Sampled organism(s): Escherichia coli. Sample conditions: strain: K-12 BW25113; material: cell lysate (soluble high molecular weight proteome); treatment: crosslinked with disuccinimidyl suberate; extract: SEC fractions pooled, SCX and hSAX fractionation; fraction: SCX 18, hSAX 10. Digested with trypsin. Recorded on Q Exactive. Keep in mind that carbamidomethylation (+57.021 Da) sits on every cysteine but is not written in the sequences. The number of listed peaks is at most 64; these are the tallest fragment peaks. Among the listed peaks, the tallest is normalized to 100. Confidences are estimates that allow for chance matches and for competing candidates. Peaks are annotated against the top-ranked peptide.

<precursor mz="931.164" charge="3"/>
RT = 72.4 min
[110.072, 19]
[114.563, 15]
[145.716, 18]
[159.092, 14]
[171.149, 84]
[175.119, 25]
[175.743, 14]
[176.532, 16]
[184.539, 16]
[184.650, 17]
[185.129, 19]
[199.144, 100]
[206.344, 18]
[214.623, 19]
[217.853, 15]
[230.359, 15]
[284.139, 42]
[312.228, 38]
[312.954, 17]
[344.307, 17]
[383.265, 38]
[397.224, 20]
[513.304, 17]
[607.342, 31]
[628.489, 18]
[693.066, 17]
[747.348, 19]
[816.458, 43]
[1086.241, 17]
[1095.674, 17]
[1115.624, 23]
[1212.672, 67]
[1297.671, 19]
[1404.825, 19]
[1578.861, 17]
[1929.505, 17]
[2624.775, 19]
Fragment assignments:
175.119 → y1 +R
816.458 → y7
1115.624 → y9 +WI
1212.672 → y10 +P
199.144 → b2 +VV
312.228 → b3 +L
383.265 → b4 +A
171.149 → a2
185.129 → int(LA)
284.139 → int(PW)
397.224 → int(LPW)
110.072 → Imm-H
159.092 → Imm-W
Top candidate: VVLAIANDSHLM[Oxidation]ADLPWIAESIQLR
Confidence in the match: 0.90
Elemental formula: C125H203N33O37S | Monoisotopic mass: 2790.4738 Da | Share of listed intensity explained: 56% | Backbone bonds with an ion: 7 of 24 | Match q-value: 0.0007 | Protein match: Phosphoenolpyruvate carboxylase (ppc, Q8X743) | Protein positions: 808-832 | Organism: Escherichia coli